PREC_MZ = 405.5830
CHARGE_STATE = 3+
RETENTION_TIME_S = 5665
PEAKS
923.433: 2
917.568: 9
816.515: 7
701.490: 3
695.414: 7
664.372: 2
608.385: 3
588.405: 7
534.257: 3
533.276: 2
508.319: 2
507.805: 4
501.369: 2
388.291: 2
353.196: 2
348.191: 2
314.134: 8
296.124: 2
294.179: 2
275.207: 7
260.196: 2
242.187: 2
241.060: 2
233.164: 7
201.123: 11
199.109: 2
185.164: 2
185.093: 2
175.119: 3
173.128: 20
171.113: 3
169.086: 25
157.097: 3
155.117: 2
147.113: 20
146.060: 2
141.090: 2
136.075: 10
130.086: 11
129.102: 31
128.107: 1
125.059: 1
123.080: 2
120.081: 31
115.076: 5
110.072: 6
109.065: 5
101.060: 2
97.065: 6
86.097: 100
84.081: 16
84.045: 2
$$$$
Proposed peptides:
#1 ISPTDISLLKK, probability 0.99
Modifications: none; Molecular formula: C55H99N13O17; Precursor error: -0.8 ppm; Share of listed intensity explained: 65%; Bond coverage: 9 of 10; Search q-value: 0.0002; Protein match: AP-1 accessory protein LAA1 (LAA1, P39526); Protein's organism: Saccharomyces cerevisiae; Stretches of unproven order: I1-S2
Identified fragments: {"Imm-K-NH3": 84.081, "Imm-L/I": 86.097, "y1-H2O": 129.102, "y1-NH3": 130.086, "y1": 147.113, "int. SP-CO": 157.097, "int. PT-CO": 171.113, "a2": 173.128, "int. SP": 185.093, "int. PT": 199.109, "b2": 201.123, "int. LK": 242.187, "y2": 275.207, "int. PTD-H2O": 296.124, "int. PTD": 314.134, "y3": 388.291, "y4": 501.369, "y9^2": 507.805, "y5": 588.405, "y6": 701.490, "y7": 816.515, "y8": 917.568}

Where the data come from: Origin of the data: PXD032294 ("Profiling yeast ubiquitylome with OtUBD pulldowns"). Source organism: Saccharomyces cerevisiae. The sample: material: whole cell lysate, affinity pulldown eluate; medium: YPD; time: mid-exponential phase. The peptides result from digestion with trypsin. Tandem mass spectra were obtained on Q Exactive.